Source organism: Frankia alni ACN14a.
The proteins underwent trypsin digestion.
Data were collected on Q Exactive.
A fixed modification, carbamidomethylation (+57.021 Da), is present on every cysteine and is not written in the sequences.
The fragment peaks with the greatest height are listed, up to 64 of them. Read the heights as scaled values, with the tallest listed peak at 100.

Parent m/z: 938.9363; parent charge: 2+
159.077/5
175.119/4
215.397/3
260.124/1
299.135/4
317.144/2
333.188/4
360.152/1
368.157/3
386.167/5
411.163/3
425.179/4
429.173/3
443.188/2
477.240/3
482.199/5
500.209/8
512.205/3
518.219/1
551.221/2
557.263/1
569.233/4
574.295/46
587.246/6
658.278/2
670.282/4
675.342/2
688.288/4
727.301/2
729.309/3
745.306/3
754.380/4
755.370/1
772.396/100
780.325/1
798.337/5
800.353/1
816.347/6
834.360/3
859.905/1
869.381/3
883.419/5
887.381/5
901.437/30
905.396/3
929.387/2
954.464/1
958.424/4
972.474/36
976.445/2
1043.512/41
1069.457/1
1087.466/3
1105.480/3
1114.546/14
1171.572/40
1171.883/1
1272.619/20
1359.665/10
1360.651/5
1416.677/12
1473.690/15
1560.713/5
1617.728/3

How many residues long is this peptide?
Residues: 22.

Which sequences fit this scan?
1. SATGSGGSTGAAAEPTPGSGTR, probability 0.99

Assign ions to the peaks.
159.077 = b2, 175.119 = y1, 260.124 = b3, 299.135 = b4-18, 317.144 = b4, 333.188 = y3, 386.167 = b5-18, 443.188 = b6-18, 477.240 = y5, 500.209 = b7-18, 518.219 = b7, 557.263 = y6-17, 574.295 = y6, 587.246 = b8-18, 675.342 = y7, 688.288 = b9-18, 745.306 = b10-18, 754.380 = y8-18, 755.370 = y8-17, 772.396 = y8, 816.347 = b11-18, 834.360 = b11, 859.905 = y20(2+), 883.419 = y9-18, 887.381 = b12-18, 901.437 = y9, 905.396 = b12, 954.464 = y10-18, 958.424 = b13-18, 972.474 = y10, 1043.512 = y11, 1087.466 = b14-18, 1105.480 = b14, 1114.546 = y12, 1171.572 = y13, 1272.619 = y14, 1416.677 = y16, 1473.690 = y17, 1560.713 = y18

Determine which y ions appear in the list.
y1, y3, y5, y6, y7, y8, y9, y10, y11, y12, y13, y14, y16, y17, y18 and y20.